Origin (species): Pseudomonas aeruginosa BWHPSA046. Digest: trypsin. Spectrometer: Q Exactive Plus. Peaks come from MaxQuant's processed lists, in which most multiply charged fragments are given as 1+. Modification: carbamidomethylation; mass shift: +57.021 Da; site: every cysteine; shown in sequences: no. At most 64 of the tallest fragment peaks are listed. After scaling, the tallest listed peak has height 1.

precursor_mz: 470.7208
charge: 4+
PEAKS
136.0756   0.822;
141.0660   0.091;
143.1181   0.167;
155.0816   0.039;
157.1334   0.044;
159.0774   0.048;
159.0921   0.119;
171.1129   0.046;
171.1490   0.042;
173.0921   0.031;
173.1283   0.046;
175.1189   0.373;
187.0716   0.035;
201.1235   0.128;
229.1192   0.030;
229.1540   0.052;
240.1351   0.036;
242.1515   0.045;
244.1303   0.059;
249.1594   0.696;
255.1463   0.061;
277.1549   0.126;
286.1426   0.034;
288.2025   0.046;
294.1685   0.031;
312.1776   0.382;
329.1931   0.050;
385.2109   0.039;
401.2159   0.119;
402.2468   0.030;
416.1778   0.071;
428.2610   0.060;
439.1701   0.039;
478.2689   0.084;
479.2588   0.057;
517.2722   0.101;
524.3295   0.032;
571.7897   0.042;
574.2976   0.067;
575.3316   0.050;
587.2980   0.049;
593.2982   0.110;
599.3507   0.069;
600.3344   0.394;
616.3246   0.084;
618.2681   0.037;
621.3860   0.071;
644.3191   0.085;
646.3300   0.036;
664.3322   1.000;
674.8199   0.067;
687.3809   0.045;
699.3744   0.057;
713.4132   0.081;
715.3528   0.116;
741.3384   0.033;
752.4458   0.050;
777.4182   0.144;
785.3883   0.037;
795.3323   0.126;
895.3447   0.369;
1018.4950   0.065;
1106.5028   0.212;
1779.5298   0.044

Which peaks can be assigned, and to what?
* 136.08 = Imm-Y
* 312.18 = y_2
* 175.12 = y_1
* 1106.50 = y_9
* 674.82 = y_11(2+)
* 159.08 = a_2
* 385.21 = b_4
* 618.27 = y_10(2+)
* 187.07 = b_2
* 286.14 = b_3
* 294.17 = y_2-H2O

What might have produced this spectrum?
ADVVM(+15.99)LESTYGDRDHR - 99%

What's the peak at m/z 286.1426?
The annotation at m/z 286.1426 is b_3, which stands for the first 3 residues (ADV), charge 1+.

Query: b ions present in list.
b2, b3 and b4.